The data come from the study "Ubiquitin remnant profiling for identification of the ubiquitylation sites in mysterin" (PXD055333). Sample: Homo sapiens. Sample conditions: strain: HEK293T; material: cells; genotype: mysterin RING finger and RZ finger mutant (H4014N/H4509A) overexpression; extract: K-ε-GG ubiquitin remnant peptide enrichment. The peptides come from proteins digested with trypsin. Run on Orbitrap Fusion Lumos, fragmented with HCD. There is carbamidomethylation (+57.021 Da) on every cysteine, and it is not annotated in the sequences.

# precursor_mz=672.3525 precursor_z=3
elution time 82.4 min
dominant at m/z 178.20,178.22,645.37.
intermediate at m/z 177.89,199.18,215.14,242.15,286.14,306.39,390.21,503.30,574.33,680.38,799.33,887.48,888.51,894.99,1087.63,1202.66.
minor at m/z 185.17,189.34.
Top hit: ELGLDEGVDSLK(gg)AAIQSR (prob. 0.90)
Mods: a diglycine remnant of ubiquitin on K12
Explained intensity: 35%
Cleavages seen: 6 of 17
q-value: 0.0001
Protein match: DnaJ homolog subfamily C member 9 (DNAJC9, Q8WXX5)
Precursor neutral mass: 2014.036 Da
Fragment matches: y3 (390.21); y4 (503.30); y5 (574.33); y6 (645.37); y9 (1087.63); y10 (1202.66); a2 (215.14)